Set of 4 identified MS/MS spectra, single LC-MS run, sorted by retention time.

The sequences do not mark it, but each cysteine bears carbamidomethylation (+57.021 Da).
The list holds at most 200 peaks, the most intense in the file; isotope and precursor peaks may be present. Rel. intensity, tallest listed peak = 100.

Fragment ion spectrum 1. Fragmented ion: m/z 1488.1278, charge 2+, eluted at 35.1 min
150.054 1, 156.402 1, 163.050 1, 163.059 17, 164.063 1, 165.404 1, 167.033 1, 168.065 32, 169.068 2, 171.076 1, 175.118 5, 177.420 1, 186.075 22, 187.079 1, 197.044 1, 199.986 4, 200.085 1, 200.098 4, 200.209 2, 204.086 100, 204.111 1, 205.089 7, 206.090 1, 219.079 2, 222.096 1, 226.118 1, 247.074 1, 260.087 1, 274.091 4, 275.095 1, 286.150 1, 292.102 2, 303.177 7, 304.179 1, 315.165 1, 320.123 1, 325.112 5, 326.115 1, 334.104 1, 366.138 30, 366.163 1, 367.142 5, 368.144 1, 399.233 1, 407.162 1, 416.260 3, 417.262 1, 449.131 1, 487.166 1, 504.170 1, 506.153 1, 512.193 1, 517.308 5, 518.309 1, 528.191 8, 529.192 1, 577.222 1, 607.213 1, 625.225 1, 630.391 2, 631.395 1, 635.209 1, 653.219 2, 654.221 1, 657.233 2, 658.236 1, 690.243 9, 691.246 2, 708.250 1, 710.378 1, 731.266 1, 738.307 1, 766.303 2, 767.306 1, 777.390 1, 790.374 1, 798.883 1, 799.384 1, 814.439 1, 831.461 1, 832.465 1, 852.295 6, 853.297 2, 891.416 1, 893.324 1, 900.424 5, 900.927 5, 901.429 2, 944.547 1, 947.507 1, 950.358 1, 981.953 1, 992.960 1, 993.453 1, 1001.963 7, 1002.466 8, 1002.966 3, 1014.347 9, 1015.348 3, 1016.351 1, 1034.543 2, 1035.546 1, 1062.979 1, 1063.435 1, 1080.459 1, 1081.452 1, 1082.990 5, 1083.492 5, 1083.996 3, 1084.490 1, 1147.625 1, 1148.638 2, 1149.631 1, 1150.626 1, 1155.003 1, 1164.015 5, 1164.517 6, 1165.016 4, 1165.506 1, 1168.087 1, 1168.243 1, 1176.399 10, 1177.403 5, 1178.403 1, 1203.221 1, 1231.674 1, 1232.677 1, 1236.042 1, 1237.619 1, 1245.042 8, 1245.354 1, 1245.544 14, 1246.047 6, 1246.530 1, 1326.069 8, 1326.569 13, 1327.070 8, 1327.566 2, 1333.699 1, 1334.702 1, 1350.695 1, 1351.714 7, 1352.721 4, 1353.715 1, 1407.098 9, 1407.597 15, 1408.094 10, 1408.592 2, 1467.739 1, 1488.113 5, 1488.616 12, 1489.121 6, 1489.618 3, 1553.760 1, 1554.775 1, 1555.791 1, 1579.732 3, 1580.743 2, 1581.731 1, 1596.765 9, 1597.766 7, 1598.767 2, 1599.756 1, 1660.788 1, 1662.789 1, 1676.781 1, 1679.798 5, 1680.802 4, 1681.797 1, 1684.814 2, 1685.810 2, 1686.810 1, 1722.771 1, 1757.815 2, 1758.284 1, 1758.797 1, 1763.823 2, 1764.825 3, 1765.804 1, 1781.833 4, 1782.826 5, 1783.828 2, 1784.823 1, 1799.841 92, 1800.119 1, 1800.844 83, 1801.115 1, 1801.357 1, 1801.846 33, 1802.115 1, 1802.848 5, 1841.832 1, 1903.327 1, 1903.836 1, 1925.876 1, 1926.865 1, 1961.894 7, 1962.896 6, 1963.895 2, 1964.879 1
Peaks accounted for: y1 +R at 175.118, y2 +Q at 303.177, y3 +I at 416.260, y4 +T at 517.308, y5 +L at 630.391, y7 +SN at 831.461, y10 +GFI at 1148.638, b6 at 653.219, b7 +I at 766.303, b10 +SNL at 1080.459, a2 at 219.079, a6 at 625.225, a7 at 738.307, oxonium HexNAc-2H2O at 168.065, oxonium HexNAc-H2O at 186.075, oxonium HexNAc at 204.086, oxonium HexHexNAc at 366.138, oxonium Hex2HexNAc at 528.191, Y1++ at 900.424, Y2++ at 1001.963, Y3++ at 1082.990, Y4++ at 1164.015, Y5++ at 1245.042, Y0 at 1596.765, Y1 at 1799.841, precursor++ at 1488.113, internal-SDG at 260.087, internal-ISN at 315.165, internal-DGF at 320.123, internal-MSD at 334.104, oxonium HexNAc-2H2O isotope at 169.068, oxonium HexNAc-H2O isotope at 187.079, oxonium HexNAc isotope at 205.089, oxonium HexNAc 2nd isotope at 206.090, y2 isotope at 304.179, oxonium HexHexNAc isotope at 367.142, oxonium HexHexNAc 2nd isotope at 368.144, y3 isotope at 417.262, y4 isotope at 518.309, oxonium Hex2HexNAc isotope at 529.192, y5 isotope at 631.395, b6 isotope at 654.221, b7 isotope at 767.306, y7 isotope at 832.465, Y1++ isotope at 900.927, Y1++ 2nd isotope at 901.429, Y2++ isotope at 1002.466, Y2++ 2nd isotope at 1002.966, Y3++ isotope at 1083.492, Y3++ 2nd isotope at 1083.996, Y3++ 3rd isotope at 1084.490, Y4++ isotope at 1164.517, Y4++ 2nd isotope at 1165.016, Y5++ isotope at 1245.544, Y5++ 2nd isotope at 1246.047, precursor++ isotope at 1488.616, precursor++ 2nd isotope at 1489.121, precursor++ 3rd isotope at 1489.618, Y0 isotope at 1597.766, Y0 2nd isotope at 1598.767, Y1 isotope at 1800.844, Y1 2nd isotope at 1801.846, Y1 3rd isotope at 1802.848
Sequence: DMSDGFISNLTIQR with an N-glycan of about 1378 Da, composition not settled
Chance of being right: 0.90
Runners-up: none close

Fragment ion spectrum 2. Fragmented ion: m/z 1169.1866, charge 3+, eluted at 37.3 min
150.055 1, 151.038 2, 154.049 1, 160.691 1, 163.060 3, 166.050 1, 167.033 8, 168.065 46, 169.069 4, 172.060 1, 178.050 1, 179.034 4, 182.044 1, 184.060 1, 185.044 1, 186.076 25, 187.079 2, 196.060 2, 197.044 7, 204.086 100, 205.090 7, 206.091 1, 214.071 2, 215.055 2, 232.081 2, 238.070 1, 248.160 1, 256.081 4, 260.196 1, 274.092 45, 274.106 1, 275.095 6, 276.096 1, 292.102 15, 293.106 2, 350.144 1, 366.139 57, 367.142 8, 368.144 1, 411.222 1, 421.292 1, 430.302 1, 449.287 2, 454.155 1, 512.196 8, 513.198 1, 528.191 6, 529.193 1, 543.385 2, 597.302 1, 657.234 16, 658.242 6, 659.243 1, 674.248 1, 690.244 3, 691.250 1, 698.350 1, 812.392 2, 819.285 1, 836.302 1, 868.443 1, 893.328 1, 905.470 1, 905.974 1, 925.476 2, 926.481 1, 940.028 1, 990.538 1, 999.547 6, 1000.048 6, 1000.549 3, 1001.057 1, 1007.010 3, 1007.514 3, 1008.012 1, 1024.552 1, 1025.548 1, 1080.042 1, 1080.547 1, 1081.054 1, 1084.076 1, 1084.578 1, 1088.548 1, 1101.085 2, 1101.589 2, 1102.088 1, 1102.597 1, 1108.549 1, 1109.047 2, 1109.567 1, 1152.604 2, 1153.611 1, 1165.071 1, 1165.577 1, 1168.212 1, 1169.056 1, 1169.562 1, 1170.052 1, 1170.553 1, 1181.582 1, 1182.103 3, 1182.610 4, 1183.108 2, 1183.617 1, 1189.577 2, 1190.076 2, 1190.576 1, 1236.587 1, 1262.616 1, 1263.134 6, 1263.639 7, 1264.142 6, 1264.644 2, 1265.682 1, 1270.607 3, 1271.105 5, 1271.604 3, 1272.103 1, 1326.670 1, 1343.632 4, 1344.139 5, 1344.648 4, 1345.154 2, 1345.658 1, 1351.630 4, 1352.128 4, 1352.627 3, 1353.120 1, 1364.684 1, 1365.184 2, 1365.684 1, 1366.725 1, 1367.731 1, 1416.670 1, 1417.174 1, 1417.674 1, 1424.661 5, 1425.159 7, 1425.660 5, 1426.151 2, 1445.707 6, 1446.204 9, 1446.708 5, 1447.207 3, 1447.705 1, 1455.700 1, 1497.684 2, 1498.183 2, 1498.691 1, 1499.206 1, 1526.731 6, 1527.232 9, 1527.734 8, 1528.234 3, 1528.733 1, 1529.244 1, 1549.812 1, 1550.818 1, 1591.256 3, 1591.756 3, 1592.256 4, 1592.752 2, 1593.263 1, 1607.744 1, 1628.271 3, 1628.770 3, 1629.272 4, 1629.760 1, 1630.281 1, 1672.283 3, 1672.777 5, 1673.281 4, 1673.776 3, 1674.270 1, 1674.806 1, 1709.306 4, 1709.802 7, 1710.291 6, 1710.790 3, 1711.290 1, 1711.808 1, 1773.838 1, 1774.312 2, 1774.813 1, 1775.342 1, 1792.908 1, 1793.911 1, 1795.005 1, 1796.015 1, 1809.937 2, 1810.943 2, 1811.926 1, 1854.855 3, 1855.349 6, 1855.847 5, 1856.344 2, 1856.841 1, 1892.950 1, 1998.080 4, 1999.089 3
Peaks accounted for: y3 +YTK at 411.222, y5 +TW at 698.350, y6 +N at 812.392, y7 +L at 925.476, y8 +V at 1024.552, y9 +Q at 1152.604, oxonium HexNAc-2H2O at 168.065, oxonium HexNAc-H2O at 186.076, oxonium HexNAc at 204.086, oxonium NeuAc-H2O at 274.092, oxonium NeuAc at 292.102, oxonium HexHexNAc at 366.139, oxonium HexHexNAcFuc at 512.196, oxonium Hex2HexNAc at 528.191, oxonium HexHexNAcNeuAc at 657.234, Y1++ at 1007.010, Y2++ at 1108.549, Y2+Fuc++ at 1181.582, Y3++ at 1189.577, Y4++ at 1270.607, Y5++ at 1351.630, Y0 at 1809.937, oxonium HexNAc-2H2O isotope at 169.069, oxonium HexNAc-H2O isotope at 187.079, oxonium HexNAc isotope at 205.090, oxonium HexNAc 2nd isotope at 206.091, oxonium NeuAc-H2O isotope at 275.095, oxonium NeuAc-H2O 2nd isotope at 276.096, oxonium NeuAc isotope at 293.106, oxonium HexHexNAc isotope at 367.142, oxonium HexHexNAc 2nd isotope at 368.144, oxonium HexHexNAcFuc isotope at 513.198, oxonium Hex2HexNAc isotope at 529.193, oxonium HexHexNAcNeuAc isotope at 658.242, oxonium HexHexNAcNeuAc 2nd isotope at 659.243, y7 isotope at 926.481, Y1++ isotope at 1007.514, Y1++ 2nd isotope at 1008.012, y8 isotope at 1025.548, Y2++ isotope at 1109.047, y9 isotope at 1153.611, Y3++ isotope at 1190.076, Y3++ 2nd isotope at 1190.576, Y4++ isotope at 1271.105, Y4++ 2nd isotope at 1271.604, Y4++ 3rd isotope at 1272.103, Y5++ isotope at 1352.128, Y5++ 2nd isotope at 1352.627, Y5++ 3rd isotope at 1353.120, Y0 isotope at 1810.943
Sequence: LN[Glycan:HexNAc3Hex4Fuc1NeuAc1]DTTLQVLNTWYTK at M+1
Chance of being right: 0.90
Runners-up: none close
Modified residues: an N-glycan of composition HexNAc3Hex4Fuc1NeuAc1 on N2
Calculated monoisotopic mass: 3503.5336 Da

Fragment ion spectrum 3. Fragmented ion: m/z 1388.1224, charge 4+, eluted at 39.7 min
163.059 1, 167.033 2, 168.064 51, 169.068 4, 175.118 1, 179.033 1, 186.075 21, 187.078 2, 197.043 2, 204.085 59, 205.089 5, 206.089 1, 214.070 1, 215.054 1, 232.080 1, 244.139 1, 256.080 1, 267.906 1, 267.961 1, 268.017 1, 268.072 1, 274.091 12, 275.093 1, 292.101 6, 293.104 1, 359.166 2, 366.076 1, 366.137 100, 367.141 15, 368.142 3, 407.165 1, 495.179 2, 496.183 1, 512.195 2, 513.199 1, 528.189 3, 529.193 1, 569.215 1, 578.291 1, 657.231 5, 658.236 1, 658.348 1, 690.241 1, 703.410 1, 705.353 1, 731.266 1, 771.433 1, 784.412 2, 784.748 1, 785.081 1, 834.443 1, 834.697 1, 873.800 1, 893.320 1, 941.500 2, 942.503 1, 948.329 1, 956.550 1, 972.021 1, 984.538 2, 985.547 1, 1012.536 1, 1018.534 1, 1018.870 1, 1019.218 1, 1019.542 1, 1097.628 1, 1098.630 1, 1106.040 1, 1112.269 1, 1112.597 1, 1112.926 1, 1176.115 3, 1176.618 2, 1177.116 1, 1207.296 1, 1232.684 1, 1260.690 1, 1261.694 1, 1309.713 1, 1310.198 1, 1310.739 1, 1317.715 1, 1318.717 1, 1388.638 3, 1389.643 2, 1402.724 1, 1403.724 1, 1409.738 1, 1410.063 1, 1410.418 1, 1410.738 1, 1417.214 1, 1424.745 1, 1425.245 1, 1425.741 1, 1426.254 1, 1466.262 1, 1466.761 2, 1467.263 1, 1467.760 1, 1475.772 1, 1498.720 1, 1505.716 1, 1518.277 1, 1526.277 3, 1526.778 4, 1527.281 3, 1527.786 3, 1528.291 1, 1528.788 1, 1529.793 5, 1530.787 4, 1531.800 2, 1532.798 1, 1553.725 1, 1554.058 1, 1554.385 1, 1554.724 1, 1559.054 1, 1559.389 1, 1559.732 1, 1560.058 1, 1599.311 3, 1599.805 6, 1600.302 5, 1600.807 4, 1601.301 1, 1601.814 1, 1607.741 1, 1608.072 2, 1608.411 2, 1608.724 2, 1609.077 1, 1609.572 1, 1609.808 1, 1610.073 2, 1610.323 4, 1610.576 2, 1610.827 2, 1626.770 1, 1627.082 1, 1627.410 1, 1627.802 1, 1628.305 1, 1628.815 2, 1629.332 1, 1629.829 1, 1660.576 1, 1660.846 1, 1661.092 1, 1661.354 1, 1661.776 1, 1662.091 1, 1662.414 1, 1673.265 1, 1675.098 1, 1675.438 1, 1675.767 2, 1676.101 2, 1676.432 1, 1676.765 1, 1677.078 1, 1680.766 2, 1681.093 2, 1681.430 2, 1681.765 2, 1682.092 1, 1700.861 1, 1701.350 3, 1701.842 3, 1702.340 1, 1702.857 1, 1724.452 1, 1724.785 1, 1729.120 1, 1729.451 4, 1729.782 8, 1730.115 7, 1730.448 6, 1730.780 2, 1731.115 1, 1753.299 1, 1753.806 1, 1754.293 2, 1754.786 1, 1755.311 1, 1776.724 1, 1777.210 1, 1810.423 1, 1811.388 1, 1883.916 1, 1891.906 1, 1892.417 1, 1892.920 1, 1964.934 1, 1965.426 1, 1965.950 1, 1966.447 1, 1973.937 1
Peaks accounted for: y1 +R at 175.118, b3 +RSD at 359.166, b9 at 984.538, b11 +LY at 1260.690, b14 +GPD at 1529.793, a9 at 956.550, oxonium HexNAc-2H2O at 168.064, oxonium HexNAc-H2O at 186.075, oxonium HexNAc at 204.085, oxonium NeuAc-H2O at 274.091, oxonium NeuAc at 292.101, oxonium HexHexNAc at 366.137, oxonium HexHexNAcFuc at 512.195, oxonium Hex2HexNAc at 528.189, oxonium HexHexNAcNeuAc at 657.231, Y1++ at 1526.277, Y1+Fuc++ at 1599.311, Y2+Fuc++ at 1700.861, oxonium HexNAc-2H2O isotope at 169.068, oxonium HexNAc-H2O isotope at 187.078, oxonium HexNAc isotope at 205.089, oxonium NeuAc-H2O isotope at 275.093, oxonium NeuAc isotope at 293.104, oxonium HexHexNAc isotope at 367.141, oxonium HexHexNAc 2nd isotope at 368.142, oxonium HexHexNAcFuc isotope at 513.199, oxonium Hex2HexNAc isotope at 529.193, oxonium HexHexNAcNeuAc isotope at 658.236, b9 isotope at 985.547, b11 isotope at 1261.694, Y1++ isotope at 1526.778, Y1++ 2nd isotope at 1527.281, Y1++ 3rd isotope at 1527.786, b14 isotope at 1530.787, b14 2nd isotope at 1531.800, b14 3rd isotope at 1532.798, Y1+Fuc++ isotope at 1599.805, Y1+Fuc++ 2nd isotope at 1600.302, Y1+Fuc++ 3rd isotope at 1600.807, Y2+Fuc++ isotope at 1701.350, Y2+Fuc++ 2nd isotope at 1701.842, Y2+Fuc++ 3rd isotope at 1702.340
Sequence: RSDSVILNVLYGPDAPTISPLNTSYR plus an N-glycan near 2700 Da; its composition is open, taking the precursor as the M+1 isotope peak
Chance of being right: 0.90
Runners-up: none close

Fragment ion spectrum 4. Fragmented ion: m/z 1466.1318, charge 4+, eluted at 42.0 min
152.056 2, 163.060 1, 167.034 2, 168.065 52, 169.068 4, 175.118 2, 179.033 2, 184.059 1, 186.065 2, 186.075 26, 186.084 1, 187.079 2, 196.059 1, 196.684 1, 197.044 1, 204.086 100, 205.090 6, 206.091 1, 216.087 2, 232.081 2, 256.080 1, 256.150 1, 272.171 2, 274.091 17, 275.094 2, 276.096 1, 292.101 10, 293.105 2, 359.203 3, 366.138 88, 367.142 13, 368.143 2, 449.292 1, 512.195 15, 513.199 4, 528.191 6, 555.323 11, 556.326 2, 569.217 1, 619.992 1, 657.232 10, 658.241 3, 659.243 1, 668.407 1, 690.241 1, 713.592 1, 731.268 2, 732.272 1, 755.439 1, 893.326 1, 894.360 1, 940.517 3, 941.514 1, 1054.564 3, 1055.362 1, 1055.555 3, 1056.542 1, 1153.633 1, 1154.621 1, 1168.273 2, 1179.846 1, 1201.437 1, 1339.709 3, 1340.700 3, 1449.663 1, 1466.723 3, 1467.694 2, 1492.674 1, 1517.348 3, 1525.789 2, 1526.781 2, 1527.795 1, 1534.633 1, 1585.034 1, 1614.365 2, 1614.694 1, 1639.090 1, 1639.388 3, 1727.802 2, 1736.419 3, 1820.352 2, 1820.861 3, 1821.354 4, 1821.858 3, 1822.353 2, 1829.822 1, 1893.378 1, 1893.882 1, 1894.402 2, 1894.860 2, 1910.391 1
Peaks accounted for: y1 +R at 175.118, y2 +P at 272.171, y3 +S at 359.203, y5 +PV at 555.323, y6 +L at 668.407, y7 +S at 755.439, y9 +GQ at 940.517, y10 +N at 1054.564, y11 +V at 1153.633, y12 +W at 1339.709, y13 +W at 1525.789, b8 at 894.360, oxonium HexNAc-2H2O at 168.065, oxonium HexNAc-H2O at 186.075, oxonium HexNAc at 204.086, oxonium NeuAc-H2O at 274.091, oxonium NeuAc at 292.101, oxonium HexHexNAc at 366.138, oxonium HexHexNAcFuc at 512.195, oxonium Hex2HexNAc at 528.191, oxonium HexHexNAcNeuAc at 657.232, Y1++ at 1820.352, Y1+Fuc++ at 1893.378, oxonium HexNAc-2H2O isotope at 169.068, oxonium HexNAc-H2O isotope at 187.079, oxonium HexNAc isotope at 205.090, oxonium HexNAc 2nd isotope at 206.091, oxonium NeuAc-H2O isotope at 275.094, oxonium NeuAc-H2O 2nd isotope at 276.096, oxonium NeuAc isotope at 293.105, oxonium HexHexNAc isotope at 367.142, oxonium HexHexNAc 2nd isotope at 368.143, oxonium HexHexNAcFuc isotope at 513.199, y5 isotope at 556.326, oxonium HexHexNAcNeuAc isotope at 658.241, oxonium HexHexNAcNeuAc 2nd isotope at 659.243, y9 isotope at 941.514, y13 isotope at 1526.781, y13 2nd isotope at 1527.795, Y1++ isotope at 1820.861, Y1++ 2nd isotope at 1821.354, Y1++ 3rd isotope at 1821.858, Y1+Fuc++ isotope at 1893.882
Sequence: DAVAFTCEPEAQN[Glycan:HexNAc5Hex6Fuc1NeuAc1]TTYLWWVNGQSLPVSPR
Chance of being right: 0.90
Runners-up: none close
Modified residues: an N-glycan of composition HexNAc5Hex6Fuc1NeuAc1 on N13
Calculated monoisotopic mass: 5860.4865 Da

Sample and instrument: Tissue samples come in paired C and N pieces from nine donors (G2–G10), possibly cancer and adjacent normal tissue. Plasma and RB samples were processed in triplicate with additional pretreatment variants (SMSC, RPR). Proteins were proteolysed with trypsin. The fragments were produced by HCD.